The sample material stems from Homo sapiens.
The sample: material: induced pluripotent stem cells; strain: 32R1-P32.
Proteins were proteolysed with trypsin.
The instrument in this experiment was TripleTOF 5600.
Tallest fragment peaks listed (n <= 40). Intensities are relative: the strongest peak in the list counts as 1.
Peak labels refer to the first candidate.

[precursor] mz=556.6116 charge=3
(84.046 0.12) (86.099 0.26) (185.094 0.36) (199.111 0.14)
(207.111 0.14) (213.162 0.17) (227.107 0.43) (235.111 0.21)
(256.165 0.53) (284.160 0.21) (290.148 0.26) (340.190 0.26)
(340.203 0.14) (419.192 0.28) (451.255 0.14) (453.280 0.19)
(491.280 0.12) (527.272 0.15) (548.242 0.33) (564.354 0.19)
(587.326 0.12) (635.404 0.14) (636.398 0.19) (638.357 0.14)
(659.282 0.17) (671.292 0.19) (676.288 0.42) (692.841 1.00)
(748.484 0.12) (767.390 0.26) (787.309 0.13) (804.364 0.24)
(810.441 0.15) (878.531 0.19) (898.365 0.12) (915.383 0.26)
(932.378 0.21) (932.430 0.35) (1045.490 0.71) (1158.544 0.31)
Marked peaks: 290.148 (y2 +DR); 419.192 (y3 +E); 548.242 (y4 +E); 676.288 (y5 +Q); 804.364 (y6 +Q); 932.430 (y7 +Q); 1045.490 (y8 +L); 692.841 (y11++ +PEL); 185.094 (b2 +[+42.0106]-AA); 284.160 (b3 +V); 787.309 (y6-NH3); 915.383 (y7-NH3); 256.165 (a3); 340.190 (internal-PEL); 84.046 (immonium E-H2O); 86.099 (immonium L/I)
Best candidate: [+42.0106]-AAVPELLQQQEEDR
Confidence: 99%
Other candidates: none found
PTMs: acetylation on the N-terminus; Formula: C70H114N20O27; Mass error: -2.0 ppm; Matched intensity: 57%; Cleavages seen: 9 of 13; Source protein: Sorting nexin-5 (SNX5, Q9Y5X3); Protein's organism: Homo sapiens; Precursor neutral mass: 1666.813 Da; Residues whose order the peaks leave open: A1-A2, P4-L6, D13-R14